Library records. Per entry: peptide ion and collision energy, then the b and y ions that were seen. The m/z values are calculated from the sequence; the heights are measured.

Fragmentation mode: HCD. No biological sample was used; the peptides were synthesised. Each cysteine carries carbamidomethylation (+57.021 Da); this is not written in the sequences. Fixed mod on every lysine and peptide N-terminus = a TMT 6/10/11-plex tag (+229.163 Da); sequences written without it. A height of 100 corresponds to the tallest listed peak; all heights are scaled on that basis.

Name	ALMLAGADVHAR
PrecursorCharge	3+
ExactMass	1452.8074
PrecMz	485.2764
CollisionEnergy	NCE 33
mass	Relative [%]	Ion
175.119	7	y1
192.111	8	y3^2
241.645	8	y4^2
246.156	10	y2
299.159	7	y5^2
301.207	8	b1
334.677	7	y6^2
363.188	14	y7^2
383.215	23	y3
398.707	7	y8^2
414.291	47	b2
482.283	28	y4
545.332	100	b3
597.310	26	y5
658.416	50	b4
668.347	10	y6
725.369	49	y7
729.453	9	b5
786.474	11	b6
796.406	30	y8
909.490	4	y9
972.539	5	b8
END

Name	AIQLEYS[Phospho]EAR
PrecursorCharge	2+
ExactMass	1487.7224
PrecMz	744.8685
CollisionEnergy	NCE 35
mass	Relative [%]	Ion
175.119	47	y1
246.156	100	y2
301.207	76	b1
375.199	11	y3
414.291	48	b2
542.350	72	b3
655.434	35	b4
784.477	58	b5
947.540	8	b6
END

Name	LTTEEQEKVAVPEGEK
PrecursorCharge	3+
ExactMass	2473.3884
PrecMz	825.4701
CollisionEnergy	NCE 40
mass	Relative [%]	Ion
343.254	19	b1
376.276	22	y1
394.721	1	y5^2
444.302	10	b2
505.318	5	y2
545.350	5	b3
562.340	27	y3
674.392	12	b4
691.382	8	y4
707.937	5	y9^2
709.401	39	b8^2
758.935	31	b9^2
772.458	6	y10^2
788.435	100	y5
794.453	37	b10^2
803.435	14	b5
836.488	2	y11^2
843.988	12	b11^2
887.504	13	y6
901.009	2	y12^2
931.493	10	b6
957.035	2	b13^2
958.541	15	y7
965.530	1	y13^2
1016.054	2	y14^2
1057.609	7	y8
1060.536	15	b7
1066.578	3	y15^2
1417.794	4	b8
1516.862	3	b9
1587.899	4	b10
1686.968	2	b11
END

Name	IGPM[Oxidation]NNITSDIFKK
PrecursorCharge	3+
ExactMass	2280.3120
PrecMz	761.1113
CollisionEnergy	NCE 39
mass	Relative [%]	Ion
343.254	82	b1
367.270	7	y2^2
376.276	56	y1
400.276	63	b2
440.805	19	y3^2
497.347	100	y4^2
554.860	11	y5^2
598.376	17	y6^2
644.364	10	b4
648.900	17	y7^2
705.442	8	y8^2
758.407	4	b5
762.464	7	y9^2
819.485	8	y10^2
872.450	6	b6
880.602	19	y3
970.040	3	y13^2
985.534	3	b7
993.686	9	y4
1108.713	5	y5
1195.745	13	y6
1288.641	2	b10
1296.793	17	y7
1409.877	2	y8
END

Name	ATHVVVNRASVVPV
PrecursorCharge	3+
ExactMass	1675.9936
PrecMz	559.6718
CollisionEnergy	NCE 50
mass	Relative [%]	Ion
118.086	4	y1
215.139	100	y2
270.161	24	b3^2
301.207	35	b1
319.695	21	b4^2
369.229	16	b5^2
402.255	39	b2
418.763	3	b6^2
475.785	3	b7^2
539.314	47	b3
553.835	8	b8^2
589.354	3	b9^2
632.870	8	b10^2
638.382	22	b4
737.451	12	b5
836.519	5	b6
940.557	3	y9
END

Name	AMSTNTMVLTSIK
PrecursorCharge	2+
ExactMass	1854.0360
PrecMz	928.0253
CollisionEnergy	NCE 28
mass	Relative [%]	Ion
301.207	42	b1
376.276	100	y1
432.248	49	b2
489.360	34	y2
519.280	23	b3
576.392	54	y3
620.328	28	b4
677.440	63	y4
734.370	24	b5
790.524	71	y5
835.418	30	b6
889.592	37	y6
966.459	40	b7
1020.632	26	y7
1065.527	70	b8
1121.680	20	y8
1178.611	39	b9
1235.723	17	y9
1279.659	29	b10
1336.771	21	y10
1366.691	11	b11
1423.803	27	y11
1479.775	7	b12
1554.843	20	y12
END